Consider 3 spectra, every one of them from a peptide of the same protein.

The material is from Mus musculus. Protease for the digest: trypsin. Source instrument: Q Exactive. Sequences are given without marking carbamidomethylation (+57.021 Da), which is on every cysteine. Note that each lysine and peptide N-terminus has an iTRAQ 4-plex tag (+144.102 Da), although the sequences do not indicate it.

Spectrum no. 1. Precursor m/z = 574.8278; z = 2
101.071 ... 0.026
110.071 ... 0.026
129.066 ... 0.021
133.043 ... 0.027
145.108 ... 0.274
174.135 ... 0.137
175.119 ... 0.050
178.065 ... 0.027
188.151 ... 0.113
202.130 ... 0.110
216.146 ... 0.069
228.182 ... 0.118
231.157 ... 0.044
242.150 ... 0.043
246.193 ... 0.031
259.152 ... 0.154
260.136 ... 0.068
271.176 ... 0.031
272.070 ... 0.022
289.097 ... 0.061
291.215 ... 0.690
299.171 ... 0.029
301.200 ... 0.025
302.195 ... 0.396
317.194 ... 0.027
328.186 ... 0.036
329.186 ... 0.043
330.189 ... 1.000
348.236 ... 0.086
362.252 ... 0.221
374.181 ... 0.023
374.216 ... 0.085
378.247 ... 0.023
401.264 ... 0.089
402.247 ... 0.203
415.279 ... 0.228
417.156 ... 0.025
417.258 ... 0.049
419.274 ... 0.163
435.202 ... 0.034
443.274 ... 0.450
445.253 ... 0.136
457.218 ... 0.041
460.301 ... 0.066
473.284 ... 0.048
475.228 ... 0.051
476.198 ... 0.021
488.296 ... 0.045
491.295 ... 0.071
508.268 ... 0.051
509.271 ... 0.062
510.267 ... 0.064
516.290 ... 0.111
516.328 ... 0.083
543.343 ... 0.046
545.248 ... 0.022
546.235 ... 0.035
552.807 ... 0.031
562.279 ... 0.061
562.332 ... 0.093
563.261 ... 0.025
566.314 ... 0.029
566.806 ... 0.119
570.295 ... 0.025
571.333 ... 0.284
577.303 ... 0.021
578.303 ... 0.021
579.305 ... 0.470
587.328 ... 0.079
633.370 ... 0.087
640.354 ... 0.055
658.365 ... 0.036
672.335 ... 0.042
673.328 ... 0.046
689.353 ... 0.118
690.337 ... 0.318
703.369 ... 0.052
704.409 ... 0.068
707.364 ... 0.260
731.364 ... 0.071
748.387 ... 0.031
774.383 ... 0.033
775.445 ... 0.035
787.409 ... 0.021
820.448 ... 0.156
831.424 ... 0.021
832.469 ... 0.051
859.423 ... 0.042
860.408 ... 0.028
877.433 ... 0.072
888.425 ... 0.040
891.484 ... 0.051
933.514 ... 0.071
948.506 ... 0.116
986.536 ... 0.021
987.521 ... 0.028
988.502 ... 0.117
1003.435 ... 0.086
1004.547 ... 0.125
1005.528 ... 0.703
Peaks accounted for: 291.215 -> y1; 362.252 -> y2; 491.295 -> y3; 562.332 -> y4; 633.370 -> y5; 704.409 -> y6; 775.445 -> y7; 832.469 -> y8; 933.514 -> y9; 216.146 -> b1; 317.194 -> b2; 374.216 -> b3; 445.253 -> b4; 516.290 -> b5; 587.328 -> b6; 658.365 -> b7; 787.409 -> b8; 473.284 -> y3-H2O; 640.354 -> b7-H2O; 188.151 -> a1; 417.258 -> a4; 488.296 -> a5; 566.314 -> parent-NH3++; 145.108 -> cleaved tag
Putative peptide: ATGAAAAEAK
Match probability: 99%

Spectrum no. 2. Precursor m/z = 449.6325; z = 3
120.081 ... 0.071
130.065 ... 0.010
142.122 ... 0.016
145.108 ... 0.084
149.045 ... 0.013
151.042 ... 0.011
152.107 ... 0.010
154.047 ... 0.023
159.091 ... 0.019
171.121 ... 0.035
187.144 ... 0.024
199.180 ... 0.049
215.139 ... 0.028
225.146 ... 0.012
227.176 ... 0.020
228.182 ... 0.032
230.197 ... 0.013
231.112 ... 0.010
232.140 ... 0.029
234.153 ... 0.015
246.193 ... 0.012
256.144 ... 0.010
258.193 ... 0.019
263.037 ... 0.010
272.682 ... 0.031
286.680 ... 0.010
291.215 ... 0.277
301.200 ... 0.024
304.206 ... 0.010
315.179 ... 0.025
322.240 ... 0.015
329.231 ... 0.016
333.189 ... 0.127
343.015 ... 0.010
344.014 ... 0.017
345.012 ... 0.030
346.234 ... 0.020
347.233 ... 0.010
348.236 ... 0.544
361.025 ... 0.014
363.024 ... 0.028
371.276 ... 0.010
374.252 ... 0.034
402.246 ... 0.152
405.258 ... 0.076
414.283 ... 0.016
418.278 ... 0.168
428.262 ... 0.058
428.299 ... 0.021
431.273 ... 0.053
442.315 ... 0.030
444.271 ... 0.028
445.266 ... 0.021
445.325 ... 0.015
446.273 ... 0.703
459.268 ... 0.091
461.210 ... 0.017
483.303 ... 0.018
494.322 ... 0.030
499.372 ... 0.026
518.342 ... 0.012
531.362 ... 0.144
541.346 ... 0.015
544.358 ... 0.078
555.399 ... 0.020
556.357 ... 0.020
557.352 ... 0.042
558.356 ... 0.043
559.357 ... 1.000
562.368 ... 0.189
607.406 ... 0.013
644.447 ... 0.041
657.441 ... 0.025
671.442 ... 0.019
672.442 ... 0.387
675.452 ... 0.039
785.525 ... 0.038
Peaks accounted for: 291.215 -> y1; 348.236 -> y2; 225.146 -> y3++; 562.368 -> y4; 675.452 -> y5; 232.140 -> b1; 333.189 -> b2; 446.273 -> b3; 559.357 -> b4; 672.442 -> b5; 785.525 -> b6; 431.273 -> y3-H2O; 544.358 -> y4-H2O; 272.682 -> y4-H2O++; 657.441 -> y5-H2O; 315.179 -> b2-H2O; 428.262 -> b3-H2O; 541.346 -> b4-H2O; 418.278 -> a3; 531.362 -> a4; 644.447 -> a5; 187.144 -> TL-CO internal; 199.180 -> LL-CO internal; 215.139 -> TL internal; 227.176 -> LL internal; 145.108 -> cleaved tag
Putative peptide: STLLLLLTGK
Match probability: 99%

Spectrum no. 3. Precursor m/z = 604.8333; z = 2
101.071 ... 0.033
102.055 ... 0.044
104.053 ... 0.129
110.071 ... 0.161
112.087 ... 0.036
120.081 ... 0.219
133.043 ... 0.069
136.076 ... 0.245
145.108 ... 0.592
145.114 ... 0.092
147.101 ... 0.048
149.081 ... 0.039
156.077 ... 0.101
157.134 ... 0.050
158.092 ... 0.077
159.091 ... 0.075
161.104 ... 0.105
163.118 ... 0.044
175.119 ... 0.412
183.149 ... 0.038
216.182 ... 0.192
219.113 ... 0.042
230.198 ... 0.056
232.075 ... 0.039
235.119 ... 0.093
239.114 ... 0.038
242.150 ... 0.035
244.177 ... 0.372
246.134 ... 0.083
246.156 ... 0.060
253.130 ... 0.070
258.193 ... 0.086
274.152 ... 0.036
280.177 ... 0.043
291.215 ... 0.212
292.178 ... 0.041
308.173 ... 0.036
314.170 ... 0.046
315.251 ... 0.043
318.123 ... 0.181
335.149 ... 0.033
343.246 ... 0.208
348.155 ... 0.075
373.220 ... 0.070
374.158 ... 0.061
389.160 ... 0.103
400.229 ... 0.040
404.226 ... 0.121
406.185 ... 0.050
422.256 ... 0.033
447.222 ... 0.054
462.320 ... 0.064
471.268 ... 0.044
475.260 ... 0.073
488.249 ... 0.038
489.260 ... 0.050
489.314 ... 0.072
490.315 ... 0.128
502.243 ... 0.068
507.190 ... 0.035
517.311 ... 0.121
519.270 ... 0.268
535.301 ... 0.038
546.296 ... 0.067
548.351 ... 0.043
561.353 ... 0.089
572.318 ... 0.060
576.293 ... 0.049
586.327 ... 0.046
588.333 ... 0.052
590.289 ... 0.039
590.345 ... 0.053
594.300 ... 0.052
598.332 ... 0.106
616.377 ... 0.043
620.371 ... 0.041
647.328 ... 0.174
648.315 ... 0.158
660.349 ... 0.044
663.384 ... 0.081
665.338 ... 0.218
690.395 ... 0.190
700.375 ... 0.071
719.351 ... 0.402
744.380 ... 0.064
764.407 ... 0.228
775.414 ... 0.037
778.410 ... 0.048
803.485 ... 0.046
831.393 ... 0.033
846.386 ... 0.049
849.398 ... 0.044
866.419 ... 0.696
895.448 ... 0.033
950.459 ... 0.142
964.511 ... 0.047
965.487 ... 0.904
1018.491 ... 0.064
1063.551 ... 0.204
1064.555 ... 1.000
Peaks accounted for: 175.119 -> y1; 335.149 -> y2; 406.185 -> y3; 519.270 -> y4; 648.315 -> y5; 719.351 -> y6; 866.419 -> y7; 965.487 -> y8; 244.177 -> b1; 343.246 -> b2; 490.315 -> b3; 561.353 -> b4; 690.395 -> b5; 803.485 -> b6; 158.092 -> y1-NH3; 318.123 -> y2-NH3; 389.160 -> y3-NH3; 502.243 -> y4-NH3; 849.398 -> y7-NH3; 216.182 -> a1; 315.251 -> a2; 462.320 -> a3; 219.113 -> FA internal; 232.075 -> AC internal; 314.170 -> AEL internal; 348.155 -> FAE internal; 447.222 -> VFAE internal; 102.055 -> imm(E); 112.087 -> imm(R-NH3); 120.081 -> imm(F); 133.043 -> imm(C(cam)); 145.108 -> cleaved tag
Putative peptide: VVFAELACR
Match probability: 99%

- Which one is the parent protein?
  ATP-binding cassette sub-family F member 1 (Abcf1, Q6P542).

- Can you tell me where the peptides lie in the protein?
  ATGAAAAEAK (413-422), STLLLLLTGK (657-666), VVFAELACR (743-751).

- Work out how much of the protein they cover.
  3% coverage, from 29 of 837 residues.